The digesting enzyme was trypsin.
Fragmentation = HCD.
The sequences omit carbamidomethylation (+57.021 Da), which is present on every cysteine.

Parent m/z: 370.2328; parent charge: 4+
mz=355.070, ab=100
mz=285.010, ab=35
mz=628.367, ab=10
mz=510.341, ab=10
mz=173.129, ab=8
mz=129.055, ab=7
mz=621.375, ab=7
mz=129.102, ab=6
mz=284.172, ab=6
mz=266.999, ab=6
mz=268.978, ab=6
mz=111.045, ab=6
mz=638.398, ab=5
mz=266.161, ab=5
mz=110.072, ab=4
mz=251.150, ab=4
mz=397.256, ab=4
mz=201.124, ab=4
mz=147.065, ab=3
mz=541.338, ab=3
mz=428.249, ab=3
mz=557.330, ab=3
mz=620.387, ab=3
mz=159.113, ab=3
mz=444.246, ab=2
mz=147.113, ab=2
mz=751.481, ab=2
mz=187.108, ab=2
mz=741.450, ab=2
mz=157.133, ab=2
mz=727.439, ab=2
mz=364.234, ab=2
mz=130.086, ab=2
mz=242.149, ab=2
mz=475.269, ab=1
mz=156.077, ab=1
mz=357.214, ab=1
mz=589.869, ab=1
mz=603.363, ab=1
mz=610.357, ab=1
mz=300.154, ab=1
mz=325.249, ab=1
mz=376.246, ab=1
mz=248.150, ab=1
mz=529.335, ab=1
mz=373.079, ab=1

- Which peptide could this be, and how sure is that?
  VSLKDLALQLLHK - secure, 99%

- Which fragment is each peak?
  y4 = 510.34, y5-NH3 = 621.38, y1-H2O = 129.10, y2 = 284.17, y5 = 638.40, y2-H2O = 266.16, immonium H = 110.07, y3 = 397.26, b10²⁺ = 541.34, a2 = 159.11, y1 = 147.11, y6 = 751.48, b2 = 187.11, b7 = 727.44, y1-NH3 = 130.09, y10²⁺ = 589.87, y6²⁺ = 376.25

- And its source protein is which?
  Apoptosis-enhancing nuclease (AEN, Q8WTP8), residues 232 to 244.

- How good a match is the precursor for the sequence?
  Compared with the calculated m/z (370.2330), the error amounts to -0.5 ppm.

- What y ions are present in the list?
  y1, y2, y3, y4, y5, y6 and y10.

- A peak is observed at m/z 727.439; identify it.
  Assignment for m/z 727.439: b7, i.e. the first 7 residues (VSLKDLA), charge 1+.